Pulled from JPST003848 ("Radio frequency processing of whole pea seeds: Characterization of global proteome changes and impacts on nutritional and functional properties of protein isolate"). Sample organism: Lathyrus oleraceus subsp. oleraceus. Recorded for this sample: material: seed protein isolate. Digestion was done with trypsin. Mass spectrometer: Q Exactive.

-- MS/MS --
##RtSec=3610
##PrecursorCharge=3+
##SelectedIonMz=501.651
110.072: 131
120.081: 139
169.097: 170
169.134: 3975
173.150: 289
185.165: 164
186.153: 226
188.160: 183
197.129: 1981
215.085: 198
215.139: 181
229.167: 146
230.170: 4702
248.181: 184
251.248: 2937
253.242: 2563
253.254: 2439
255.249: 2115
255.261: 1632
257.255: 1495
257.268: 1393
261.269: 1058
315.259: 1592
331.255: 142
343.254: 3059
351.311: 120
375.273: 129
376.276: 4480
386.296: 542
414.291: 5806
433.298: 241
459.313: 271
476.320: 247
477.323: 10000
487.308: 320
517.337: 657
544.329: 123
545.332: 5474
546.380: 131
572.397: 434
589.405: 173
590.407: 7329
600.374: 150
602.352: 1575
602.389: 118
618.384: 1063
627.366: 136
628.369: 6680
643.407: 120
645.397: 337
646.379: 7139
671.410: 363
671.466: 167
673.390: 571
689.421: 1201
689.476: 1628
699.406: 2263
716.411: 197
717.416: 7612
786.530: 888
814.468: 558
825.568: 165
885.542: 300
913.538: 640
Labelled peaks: 376.276 y1 +K[TMT6plex] | 477.323 y2 +T | 590.407 y3 +I | 689.476 y4 +V | 786.530 y5 +P | 343.254 b1 +[TMT6plex]-I | 414.291 b2 +A | 545.332 b3 +M | 646.379 b4 +T | 717.416 b5 +A | 814.468 b6 +P | 913.538 b7 +V | 459.313 y2-H2O | 572.397 y3-H2O | 671.466 y4-H2O | 628.369 b4-H2O | 699.406 b5-H2O | 315.259 a1 | 386.296 a2 | 517.337 a3 | 618.384 a4 | 689.421 a5 | 885.542 a7 | 169.097 int(AP) | 169.134 int(PV-CO) | 197.129 int(PV) | 215.139 int(IT) | 230.170 cleaved tag
Best hit: [TMT6plex]-IAMTAPVITK[TMT6plex] [99%]
Intensity explained: 78%; Backbone bonds with an ion: 9 of 9; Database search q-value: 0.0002; Source protein: SOUL heme-binding family protein (KIW84_076631, A0A9D4VYD1); Location: 103-112; Protein's organism: Pisum sativum; Precursor neutral mass: 1501.931 Da; Stretches of unproven order: none